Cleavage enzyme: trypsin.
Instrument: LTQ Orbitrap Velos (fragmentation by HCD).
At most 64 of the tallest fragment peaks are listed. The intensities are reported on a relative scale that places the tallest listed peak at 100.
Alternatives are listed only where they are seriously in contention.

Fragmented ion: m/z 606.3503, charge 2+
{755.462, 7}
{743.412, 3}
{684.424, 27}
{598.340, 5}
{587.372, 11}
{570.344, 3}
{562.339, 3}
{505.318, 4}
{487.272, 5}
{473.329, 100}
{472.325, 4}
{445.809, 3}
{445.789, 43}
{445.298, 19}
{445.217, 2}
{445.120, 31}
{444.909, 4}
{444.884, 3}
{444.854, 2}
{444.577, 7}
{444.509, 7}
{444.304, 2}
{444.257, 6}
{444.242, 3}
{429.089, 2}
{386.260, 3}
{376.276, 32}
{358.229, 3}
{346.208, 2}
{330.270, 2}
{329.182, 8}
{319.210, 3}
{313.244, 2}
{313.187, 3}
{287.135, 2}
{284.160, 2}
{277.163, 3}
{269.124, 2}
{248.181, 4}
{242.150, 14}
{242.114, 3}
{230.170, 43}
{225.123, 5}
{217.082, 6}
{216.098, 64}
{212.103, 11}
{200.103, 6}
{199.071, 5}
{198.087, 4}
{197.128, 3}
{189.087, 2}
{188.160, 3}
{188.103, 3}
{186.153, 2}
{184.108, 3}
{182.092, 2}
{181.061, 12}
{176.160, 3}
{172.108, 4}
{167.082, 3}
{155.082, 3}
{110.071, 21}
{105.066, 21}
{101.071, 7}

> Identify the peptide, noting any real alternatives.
{"SQIQAPNPK(+229.16)": "99%"}

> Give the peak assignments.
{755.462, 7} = y_5
{743.412, 3} = unassigned
{684.424, 27} = y_4
{598.340, 5} = unassigned
{587.372, 11} = y_3
{570.344, 3} = y_3-NH3
{562.339, 3} = unassigned
{505.318, 4} = unassigned
{487.272, 5} = unassigned
{473.329, 100} = y_2
{472.325, 4} = unassigned
{445.809, 3} = unassigned
{445.789, 43} = unassigned
{445.298, 19} = unassigned
{445.217, 2} = unassigned
{445.120, 31} = unassigned
{444.909, 4} = unassigned
{444.884, 3} = unassigned
{444.854, 2} = unassigned
{444.577, 7} = unassigned
{444.509, 7} = unassigned
{444.304, 2} = unassigned
{444.257, 6} = unassigned
{444.242, 3} = unassigned
{429.089, 2} = unassigned
{386.260, 3} = unassigned
{376.276, 32} = y_1
{358.229, 3} = unassigned
{346.208, 2} = unassigned
{330.270, 2} = unassigned
{329.182, 8} = b_3
{319.210, 3} = unassigned
{313.244, 2} = unassigned
{313.187, 3} = int(IQA)
{287.135, 2} = unassigned
{284.160, 2} = unassigned
{277.163, 3} = unassigned
{269.124, 2} = unassigned
{248.181, 4} = unassigned
{242.150, 14} = int(QI)
{242.114, 3} = unassigned
{230.170, 43} = cleaved tag
{225.123, 5} = unassigned
{217.082, 6} = unassigned
{216.098, 64} = b_2
{212.103, 11} = int(PN)
{200.103, 6} = int(QA)
{199.071, 5} = b_2-NH3
{198.087, 4} = b_2-H2O
{197.128, 3} = unassigned
{189.087, 2} = unassigned
{188.160, 3} = unassigned
{188.103, 3} = a_2
{186.153, 2} = unassigned
{184.108, 3} = int(PN-CO)
{182.092, 2} = unassigned
{181.061, 12} = unassigned
{176.160, 3} = unassigned
{172.108, 4} = int(QA-CO)
{167.082, 3} = unassigned
{155.082, 3} = unassigned
{110.071, 21} = unassigned
{105.066, 21} = unassigned
{101.071, 7} = imm. Q

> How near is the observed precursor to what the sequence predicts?
By calculation the m/z is 606.3509, which means an error of -1.0 ppm.

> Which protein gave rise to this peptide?
Semenogelin-1 (SEMG1, P04279), residues 386 to 394.

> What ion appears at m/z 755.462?
The ion y_5 gives the peak at m/z 755.462; it corresponds to the last 5 residues (APNPK), charge 1+.

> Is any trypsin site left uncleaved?
The peptide contains none.